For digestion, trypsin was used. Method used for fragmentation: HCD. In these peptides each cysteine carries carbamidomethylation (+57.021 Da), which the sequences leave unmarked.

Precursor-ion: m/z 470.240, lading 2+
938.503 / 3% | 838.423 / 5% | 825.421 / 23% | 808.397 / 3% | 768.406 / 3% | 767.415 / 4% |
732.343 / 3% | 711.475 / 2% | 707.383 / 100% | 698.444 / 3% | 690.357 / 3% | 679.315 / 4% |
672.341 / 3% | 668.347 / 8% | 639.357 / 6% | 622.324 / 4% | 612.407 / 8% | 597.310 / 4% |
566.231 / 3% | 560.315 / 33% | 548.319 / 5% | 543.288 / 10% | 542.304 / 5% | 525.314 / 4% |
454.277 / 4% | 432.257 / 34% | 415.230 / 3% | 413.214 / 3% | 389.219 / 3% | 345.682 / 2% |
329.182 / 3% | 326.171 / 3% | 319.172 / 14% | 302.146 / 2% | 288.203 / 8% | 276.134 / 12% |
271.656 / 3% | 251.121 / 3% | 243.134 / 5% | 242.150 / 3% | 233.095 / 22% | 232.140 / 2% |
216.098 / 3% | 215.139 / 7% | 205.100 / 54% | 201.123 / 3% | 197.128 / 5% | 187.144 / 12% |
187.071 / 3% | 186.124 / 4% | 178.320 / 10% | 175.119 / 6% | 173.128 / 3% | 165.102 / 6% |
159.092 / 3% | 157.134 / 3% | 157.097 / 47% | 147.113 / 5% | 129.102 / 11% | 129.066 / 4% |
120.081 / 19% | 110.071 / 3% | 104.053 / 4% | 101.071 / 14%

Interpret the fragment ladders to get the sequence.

With a charge of 2+, the precursor at m/z 470.240 amounts to 938.465 Da as a neutral molecule.

y series | from C-terminus | start H2O + H+ (19.018):
y1 175.119: +156.101 = R
y2 232.140: +57.021 = G
y3 319.172: +87.032 = S
y4 432.257: +113.085 = L/I
y5 560.315: +128.058 = Q
y6 707.383: +147.068 = F
y7 838.423: +131.040 = M
From the last y ion to the intact peptide (MH+): 101.05 = T

For the matched peptide, TMFQLSGR, the calculated mass is 938.464 Da. These steps cannot tell L from I.

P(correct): 0.99
Peak assignments: 101.07 immonium Q | 104.05 immonium M | 120.08 immonium F | 173.13 internal-LS-CO | 175.12 y1 | 201.12 internal-LS | 205.10 a2 | 232.14 y2 | 233.10 b2 | 271.66 y5-H2O^2 | 276.13 internal-FQ | 302.15 y3-NH3 | 319.17 y3 | 329.18 internal-QLS | 345.68 y6-NH3^2 | 389.22 internal-FQL | 415.23 y4-NH3 | 432.26 y4 | 542.30 y5-H2O | 543.29 y5-NH3 | 560.32 y5 | 690.36 y6-NH3 | 707.38 y6 | 838.42 y7
Probable co-eluting peptide: GALETIGENAGHIK, 3+, precursor 470.58. Ions: 129.07 b2 | 147.11 y1 | 242.15 b3 | 454.28 y4 | 525.31 y5 | 639.36 y6 | 825.42 y8 | 938.50 y9